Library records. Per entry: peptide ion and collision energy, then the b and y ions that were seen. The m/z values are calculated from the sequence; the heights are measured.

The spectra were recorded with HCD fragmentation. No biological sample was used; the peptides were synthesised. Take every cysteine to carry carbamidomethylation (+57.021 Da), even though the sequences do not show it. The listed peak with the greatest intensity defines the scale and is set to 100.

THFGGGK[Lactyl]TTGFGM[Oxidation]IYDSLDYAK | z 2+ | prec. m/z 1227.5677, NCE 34
[147.113, 18] "y1+";
[218.150, 28] "y2+";
[239.114, 100] "b2+";
[381.213, 28] "y3+";
[386.182, 42] "b3+";
[496.240, 30] "y4+";
[609.324, 13] "y5+";
[696.356, 27] "y6+";
[757.363, 28] "b7+";
[811.383, 16] "y7+";
[974.447, 17] "y8+";
[1016.480, 13] "b10+";
[1163.548, 17] "b11+";
[1291.588, 13] "y11+"

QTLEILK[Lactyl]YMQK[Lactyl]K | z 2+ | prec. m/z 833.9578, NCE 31
[147.113, 76] "y1+";
[230.114, 62] "b2+";
[343.198, 28] "b3+";
[347.229, 100] "y2+";
[472.240, 53] "b4+";
[475.287, 42] "y3+";
[531.297, 2] "b8++";
[541.799, 3] "y7++";
[585.324, 18] "b5+";
[598.341, 4] "y8++";
[606.328, 72] "y4+";
[698.408, 2] "b6+";
[769.391, 74] "y5+";
[969.507, 77] "y6+";
[1082.591, 90] "y7+";
[1192.628, 1] "b9+";
[1195.676, 55] "y8+";
[1320.687, 9] "b10+";
[1324.718, 54] "y9+";
[1437.802, 17] "y10+";
[1538.850, 1] "y11+"

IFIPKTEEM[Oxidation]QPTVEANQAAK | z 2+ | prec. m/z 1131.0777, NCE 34
[147.113, 19] "y1+";
[218.150, 9] "y2+";
[261.160, 100] "b2+";
[289.187, 17] "y3+";
[830.419, 55] "b14++";
[830.437, 55] "y8+";
[1303.631, 35] "y12+";
[1432.674, 16] "y13+";
[1561.716, 22] "y14+"

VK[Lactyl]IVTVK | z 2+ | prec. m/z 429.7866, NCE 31
[147.113, 92] "y1+";
[246.181, 20] "y2+";
[300.192, 79] "b2+";
[347.229, 87] "y3+";
[380.252, 14] "y6++";
[413.276, 47] "b3+";
[446.297, 49] "y4+";
[512.344, 4] "b4+";
[559.381, 100] "y5+";
[613.392, 9] "b5+";
[759.497, 69] "y6+"

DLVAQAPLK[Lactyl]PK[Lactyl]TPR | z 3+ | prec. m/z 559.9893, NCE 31
[175.119, 23] "y1+";
[229.118, 56] "b2+";
[272.172, 13] "y2+";
[328.187, 11] "b3+";
[335.698, 28] "y5++";
[399.224, 11] "b4+";
[435.756, 2] "y6++";
[492.298, 2] "y7++";
[527.282, 9] "b5+";
[540.824, 15] "y8++";
[553.316, 1] "b10++";
[573.336, 7] "y4+";
[576.343, 6] "y9++";
[598.320, 14] "b6+";
[653.374, 4] "b11++";
[670.388, 100] "y5+";
[675.891, 3] "y11++";
[695.372, 1] "b7+";
[808.456, 1] "b8+";
[870.504, 8] "y6+";
[983.588, 2] "y7+";
[1008.572, 1] "b9+";
[1080.641, 16] "y8+";
[1151.678, 2] "y9+";
[1350.774, 1] "y11+"

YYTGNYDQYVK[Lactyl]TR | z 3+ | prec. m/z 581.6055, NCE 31
[175.119, 67] "y1+";
[238.645, 8] "y3++";
[276.167, 50] "y2+";
[288.179, 6] "y4++";
[327.134, 34] "b2+";
[428.182, 30] "b3+";
[476.283, 100] "y3+";
[572.785, 22] "y8++";
[575.351, 87] "y4+";
[599.246, 13] "b5+";
[738.414, 52] "y5+";
[762.309, 11] "b6+";
[790.373, 21] "y12++";
[866.473, 33] "y6+";
[981.500, 16] "y7+";
[1005.395, 11] "b8+"

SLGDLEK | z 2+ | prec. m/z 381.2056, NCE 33
[147.113, 100] "y1+";
[201.123, 9] "b2+";
[258.145, 33] "b3+";
[276.155, 19] "y2+";
[389.239, 19] "y3+"

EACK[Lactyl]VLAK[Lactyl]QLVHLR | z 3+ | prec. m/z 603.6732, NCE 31
[175.119, 100] "y1+";
[201.087, 12] "b2+";
[213.135, 4] "y3++";
[288.203, 24] "y2+";
[383.240, 4] "y6++";
[422.715, 3] "b7++";
[425.262, 43] "y3+";
[483.298, 24] "y7++";
[518.817, 55] "y8++";
[524.330, 60] "y4+";
[575.359, 35] "y9++";
[586.803, 6] "b9++";
[624.893, 43] "y10++";
[637.414, 29] "y5+";
[724.951, 18] "y11++";
[765.473, 49] "y6+";
[844.423, 1] "b7+";
[965.589, 19] "y7+";
[1036.626, 20] "y8+";
[1149.710, 21] "y9+";
[1172.598, 8] "b9+";
[1248.779, 1] "y10+"

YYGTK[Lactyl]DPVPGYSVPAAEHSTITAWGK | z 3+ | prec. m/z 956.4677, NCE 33
[147.113, 33] "y1+";
[204.134, 48] "y2+";
[327.134, 43] "b2+";
[384.155, 29] "b3+";
[390.214, 71] "y3+";
[461.251, 16] "y4+";
[485.203, 8] "b4+";
[562.298, 26] "y5+";
[675.382, 9] "y6+";
[684.849, 28] "y13++";
[776.430, 17] "y7+";
[800.346, 23] "b6+";
[834.401, 9] "b15++";
[863.462, 24] "y8+";
[936.468, 26] "y18++";
[996.467, 27] "b8+";
[1000.521, 29] "y9+";
[1034.529, 9] "y20++";
[1129.564, 16] "y10+";
[1200.601, 16] "y11+";
[1271.638, 10] "y12+";
[1352.666, 10] "y25++";
[1368.691, 100] "y13+";
[1467.759, 34] "y14+"